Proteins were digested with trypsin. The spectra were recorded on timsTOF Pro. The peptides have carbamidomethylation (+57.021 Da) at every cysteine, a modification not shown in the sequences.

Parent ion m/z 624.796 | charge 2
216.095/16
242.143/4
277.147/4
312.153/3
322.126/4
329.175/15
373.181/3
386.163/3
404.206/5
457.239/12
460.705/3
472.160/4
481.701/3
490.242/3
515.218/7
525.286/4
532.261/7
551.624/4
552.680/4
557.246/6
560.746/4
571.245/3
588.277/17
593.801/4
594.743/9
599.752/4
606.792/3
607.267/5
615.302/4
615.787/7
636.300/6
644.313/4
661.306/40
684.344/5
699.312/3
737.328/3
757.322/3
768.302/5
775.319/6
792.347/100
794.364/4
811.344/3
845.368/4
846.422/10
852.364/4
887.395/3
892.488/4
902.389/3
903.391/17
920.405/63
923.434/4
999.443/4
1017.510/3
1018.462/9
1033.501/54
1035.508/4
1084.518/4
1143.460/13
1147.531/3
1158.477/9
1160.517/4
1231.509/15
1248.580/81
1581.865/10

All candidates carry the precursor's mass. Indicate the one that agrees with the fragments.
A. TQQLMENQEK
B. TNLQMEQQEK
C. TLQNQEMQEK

Best fit: B
Matched b and y ions stand at 3 for A, 11 for B and 5 for C.

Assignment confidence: 0.99
Annotated peaks: 792.347 [y6], 1248.580 [p], 920.405 [y7], 1033.501 [y8], 661.306 [y5], 588.277 [b5], 903.391 [y7-NH3], 216.095 [b2], 329.175 [b3], 457.239 [b4], 615.787 [p-H2O++], 532.261 [y4], 775.319 [y6-NH3], 404.206 [y3], 845.368 [b7], 386.163 [internal EQQ], 312.153 [b3-NH3], 460.705 [y7++], 699.312 [b6-H2O], 902.389 [y7-H2O], 571.245 [b5-NH3], 1147.531 [y9]